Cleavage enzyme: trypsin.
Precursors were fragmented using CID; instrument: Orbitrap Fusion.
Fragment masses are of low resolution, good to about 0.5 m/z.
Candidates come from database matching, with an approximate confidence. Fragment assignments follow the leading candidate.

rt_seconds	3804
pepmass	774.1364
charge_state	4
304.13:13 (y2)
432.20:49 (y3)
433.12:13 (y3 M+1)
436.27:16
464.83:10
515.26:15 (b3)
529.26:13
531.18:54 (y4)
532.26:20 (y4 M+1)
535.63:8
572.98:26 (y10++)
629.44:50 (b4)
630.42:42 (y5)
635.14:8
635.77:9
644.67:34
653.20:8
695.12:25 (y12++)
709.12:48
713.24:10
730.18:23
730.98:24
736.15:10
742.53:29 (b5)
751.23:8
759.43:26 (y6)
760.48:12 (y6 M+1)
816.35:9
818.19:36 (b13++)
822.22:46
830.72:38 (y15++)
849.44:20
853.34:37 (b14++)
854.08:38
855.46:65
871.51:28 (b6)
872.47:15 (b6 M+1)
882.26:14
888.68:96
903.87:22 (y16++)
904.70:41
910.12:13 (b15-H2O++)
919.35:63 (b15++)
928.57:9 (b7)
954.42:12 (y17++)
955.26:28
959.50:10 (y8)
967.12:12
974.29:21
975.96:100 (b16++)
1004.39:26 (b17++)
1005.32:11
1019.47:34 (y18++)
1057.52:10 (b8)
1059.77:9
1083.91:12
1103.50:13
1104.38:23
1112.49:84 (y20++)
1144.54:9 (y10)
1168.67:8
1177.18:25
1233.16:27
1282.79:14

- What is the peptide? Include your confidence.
  (tmt)-TLANLEGEETFEAAMLGQAEEVVQER - 99%

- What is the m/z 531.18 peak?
  mz=531.18; ion=y4; description=the last 4 residues (VQER), charge 1+